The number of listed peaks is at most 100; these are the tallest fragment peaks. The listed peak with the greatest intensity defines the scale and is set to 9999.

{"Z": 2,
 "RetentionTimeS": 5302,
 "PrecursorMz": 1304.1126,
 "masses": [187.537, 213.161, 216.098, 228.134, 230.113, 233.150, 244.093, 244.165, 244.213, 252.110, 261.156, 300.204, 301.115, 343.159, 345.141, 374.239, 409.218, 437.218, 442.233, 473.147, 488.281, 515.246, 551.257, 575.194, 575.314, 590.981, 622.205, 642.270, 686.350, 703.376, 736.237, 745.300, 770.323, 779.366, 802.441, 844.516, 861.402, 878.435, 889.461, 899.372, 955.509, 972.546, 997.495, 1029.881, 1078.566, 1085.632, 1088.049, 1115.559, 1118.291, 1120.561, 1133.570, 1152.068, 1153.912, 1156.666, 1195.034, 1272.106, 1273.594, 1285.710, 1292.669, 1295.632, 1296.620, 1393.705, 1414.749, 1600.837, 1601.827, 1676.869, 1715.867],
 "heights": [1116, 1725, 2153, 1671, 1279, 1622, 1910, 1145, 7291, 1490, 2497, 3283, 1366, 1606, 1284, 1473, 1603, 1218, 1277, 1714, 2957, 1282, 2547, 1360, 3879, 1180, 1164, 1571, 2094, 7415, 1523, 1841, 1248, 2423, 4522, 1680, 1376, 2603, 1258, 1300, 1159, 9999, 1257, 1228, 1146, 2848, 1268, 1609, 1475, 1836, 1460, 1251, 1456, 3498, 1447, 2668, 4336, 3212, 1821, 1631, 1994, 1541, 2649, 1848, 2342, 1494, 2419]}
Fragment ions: y2 (261.156), y3 (374.239), y4 (488.281), y5 (575.314), y6 (703.376), y7 (802.441), y9 (972.546), y10 (1085.632), y11 (1156.666), y12 (1285.710), y13 (1414.749), y14 (1600.837), y15 (1715.867), b5 (515.246), b7 (745.300), y6-17 (686.350), a3 (244.165), TNE internal (345.141), y14 iso1 (1601.827)
What it could be:
- AVTNEDDFDWEEALGLVQSNLNK (0.99)
Modifications: none; Chemical formula: C113H171N29O42; Theoretical neutral mass: 2606.2136 Da; Share of listed intensity explained: 41%; Cleavages seen: 15 of 22; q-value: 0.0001; Organism: Entamoeba histolytica; Measured neutral mass: 2606.211 Da; Order taken from the database: A1-E5, G15-L16, N22-K23

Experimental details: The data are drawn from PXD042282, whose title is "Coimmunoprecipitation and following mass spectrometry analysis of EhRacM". organism=Entamoeba histolytica HM-1:IMSS. Conditions of this sample: strain: HM-1:IMSS; material: trophozoites; genotype: empty vector (pEhEx-HA mock); treatment: DSP crosslinking; medium: BIS medium; extract: anti-HA co-immunoprecipitation eluate. Proteins were subjected to digestion with trypsin. MS used: Orbitrap Fusion Lumos.